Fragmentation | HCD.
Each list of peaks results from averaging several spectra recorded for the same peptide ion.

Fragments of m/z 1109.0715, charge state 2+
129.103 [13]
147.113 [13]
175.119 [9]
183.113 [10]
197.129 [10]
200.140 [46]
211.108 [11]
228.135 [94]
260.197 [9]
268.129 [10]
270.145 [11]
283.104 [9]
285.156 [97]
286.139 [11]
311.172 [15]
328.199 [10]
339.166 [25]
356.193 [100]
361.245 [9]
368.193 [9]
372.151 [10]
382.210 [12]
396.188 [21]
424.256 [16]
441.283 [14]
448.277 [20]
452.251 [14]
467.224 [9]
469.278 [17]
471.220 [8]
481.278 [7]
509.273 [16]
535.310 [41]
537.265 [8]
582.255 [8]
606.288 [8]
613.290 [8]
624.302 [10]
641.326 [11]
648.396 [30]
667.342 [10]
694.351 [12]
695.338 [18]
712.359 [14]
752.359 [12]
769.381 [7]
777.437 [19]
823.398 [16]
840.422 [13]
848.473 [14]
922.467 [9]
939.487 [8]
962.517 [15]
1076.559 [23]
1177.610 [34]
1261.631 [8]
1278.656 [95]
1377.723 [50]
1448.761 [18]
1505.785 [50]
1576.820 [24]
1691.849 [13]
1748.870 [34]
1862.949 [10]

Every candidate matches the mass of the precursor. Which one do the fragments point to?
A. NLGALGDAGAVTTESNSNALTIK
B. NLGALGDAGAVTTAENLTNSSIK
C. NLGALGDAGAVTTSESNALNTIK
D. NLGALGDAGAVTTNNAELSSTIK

Best fit: D
How many b and y ions does each candidate match? 21 for A, 20 for B, 21 for C and 27 for D.

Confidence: firm
Assignments:
* 147.11 = y1 +K
* 260.20 = y2 +I
* 361.25 = y3 +T
* 448.28 = y4 +S
* 535.31 = y5 +S
* 648.40 = y6 +L
* 777.44 = y7 +E
* 848.47 = y8 +A
* 962.52 = y9 +N
* 1076.56 = y10 +N
* 1177.61 = y11 +T
* 1278.66 = y12 +T
* 1377.72 = y13 +V
* 1448.76 = y14 +A
* 1505.79 = y15 +G
* 1576.82 = y16 +A
* 1691.85 = y17 +D
* 1748.87 = y18 +G
* 228.14 = b2 +NL
* 285.16 = b3 +G
* 356.19 = b4 +A
* 469.28 = b5 +L
* 641.33 = b7 +GD
* 712.36 = b8 +A
* 769.38 = b9 +G
* 840.42 = b10 +A
* 939.49 = b11 +V
* 129.10 = y1-18
* 1261.63 = y12-17
* 211.11 = b2-17
* 268.13 = b3-17
* 339.17 = b4-17
* 452.25 = b5-17
* 509.27 = b6-17
* 624.30 = b7-17
* 694.35 = b8-18
* 695.34 = b8-17
* 752.36 = b9-17
* 823.40 = b10-17
* 922.47 = b11-17
* 200.14 = a2
* 328.20 = a4
* 441.28 = a5
* 286.14 = internal-LGD